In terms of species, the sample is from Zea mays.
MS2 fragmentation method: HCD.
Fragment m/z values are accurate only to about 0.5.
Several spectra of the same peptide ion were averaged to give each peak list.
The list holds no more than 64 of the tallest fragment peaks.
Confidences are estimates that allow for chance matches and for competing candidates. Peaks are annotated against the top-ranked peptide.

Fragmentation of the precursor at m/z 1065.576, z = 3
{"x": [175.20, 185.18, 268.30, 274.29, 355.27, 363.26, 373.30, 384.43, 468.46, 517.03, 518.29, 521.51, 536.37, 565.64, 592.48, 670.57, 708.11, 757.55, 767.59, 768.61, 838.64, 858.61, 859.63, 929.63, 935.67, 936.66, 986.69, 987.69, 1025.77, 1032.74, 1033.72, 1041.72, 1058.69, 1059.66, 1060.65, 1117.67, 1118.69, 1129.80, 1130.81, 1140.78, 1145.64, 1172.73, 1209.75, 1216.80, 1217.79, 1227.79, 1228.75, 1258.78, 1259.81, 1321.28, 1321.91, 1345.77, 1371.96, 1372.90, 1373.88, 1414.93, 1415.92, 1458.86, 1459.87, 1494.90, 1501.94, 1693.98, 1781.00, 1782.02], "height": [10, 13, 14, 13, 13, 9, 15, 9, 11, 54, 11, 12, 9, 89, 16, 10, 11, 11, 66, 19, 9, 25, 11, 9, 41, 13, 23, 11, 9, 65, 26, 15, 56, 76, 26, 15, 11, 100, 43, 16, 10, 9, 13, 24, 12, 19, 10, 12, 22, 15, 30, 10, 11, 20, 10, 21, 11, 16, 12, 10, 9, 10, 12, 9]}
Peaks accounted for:
670.57 y6
767.59 y7
384.43 y7++
838.64 y8
935.67 y9
468.46 y9++
1032.74 y10
517.03 y10++
1129.80 y11
565.64 y11++
1216.80 y12
1414.93 y14
708.11 y14++
1501.94 y15
1025.77 y21++
1321.28 y26++
1145.64 b10
1693.98 b16
1781.00 b17
185.18 b2-H2O
373.30 b4-H2O
536.37 b5-H2O
175.20 a2
363.26 a4
1117.67 a10
1059.66 p-H2O+++
768.61 y7 iso1
936.66 y9 iso1
1217.79 y12 iso1
1415.92 y14 iso1
1782.02 b17 iso1
Proposed peptide: TTSTYPPFLHPPALAVSPTSPPPAPPLLAEK
Confidence in the match: probable
Molecular formula: C151H232N34O42
Calculated mass: 3193.7063 Da
Intensity explained: 58%
Cleavages seen: 11 of 30
Stretches of unproven order: T1-Y5, P6-H10, P11-V16, P18-T19, P26-K31